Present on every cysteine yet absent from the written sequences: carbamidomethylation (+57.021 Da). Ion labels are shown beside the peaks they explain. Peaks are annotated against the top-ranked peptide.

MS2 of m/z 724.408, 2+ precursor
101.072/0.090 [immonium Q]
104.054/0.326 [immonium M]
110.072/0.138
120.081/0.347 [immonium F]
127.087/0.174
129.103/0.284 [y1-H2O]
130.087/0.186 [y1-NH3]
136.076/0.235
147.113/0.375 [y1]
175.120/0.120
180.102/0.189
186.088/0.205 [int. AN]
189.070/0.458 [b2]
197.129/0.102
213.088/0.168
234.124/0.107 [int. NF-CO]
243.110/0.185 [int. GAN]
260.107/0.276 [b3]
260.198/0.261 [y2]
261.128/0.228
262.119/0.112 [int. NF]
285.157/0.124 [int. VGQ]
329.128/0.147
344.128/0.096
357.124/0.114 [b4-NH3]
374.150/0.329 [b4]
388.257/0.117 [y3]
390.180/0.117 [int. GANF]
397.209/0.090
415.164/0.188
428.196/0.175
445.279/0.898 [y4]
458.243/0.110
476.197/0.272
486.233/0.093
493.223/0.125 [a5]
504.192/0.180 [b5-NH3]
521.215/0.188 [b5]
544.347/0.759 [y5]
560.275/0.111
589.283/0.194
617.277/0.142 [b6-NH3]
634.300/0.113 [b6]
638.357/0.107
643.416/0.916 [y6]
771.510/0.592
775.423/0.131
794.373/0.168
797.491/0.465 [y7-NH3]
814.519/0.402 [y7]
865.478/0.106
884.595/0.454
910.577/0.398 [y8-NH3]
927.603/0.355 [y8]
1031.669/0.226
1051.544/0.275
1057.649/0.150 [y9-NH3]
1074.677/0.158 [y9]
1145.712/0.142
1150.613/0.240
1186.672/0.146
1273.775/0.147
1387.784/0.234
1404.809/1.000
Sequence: MGANFLK(+43.01)VVGQIK
Confidence in the match: very likely
PTMs: carbamylation on K7 | Chemical formula: C65H110N18O17S | Monoisotopic mass: 1446.8017 Da | Share of listed intensity explained: 58% | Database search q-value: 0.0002 | Precursor neutral mass: 1446.801 Da | Order not fixed by the main ion series: M1-G2

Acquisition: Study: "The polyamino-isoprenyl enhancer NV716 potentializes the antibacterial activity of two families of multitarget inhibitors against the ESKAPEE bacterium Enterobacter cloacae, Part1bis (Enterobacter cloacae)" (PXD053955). Species: Enterobacter cloacae. Experimental condition: strain: ATCC 23355; material: cell lysate; extract: streptavidin enrichment of click-labelled proteins. Proteins were cut into peptides with trypsin. What were the spectra measured on? Q Exactive Plus. Note that fragments of known charge are reported as if singly charged.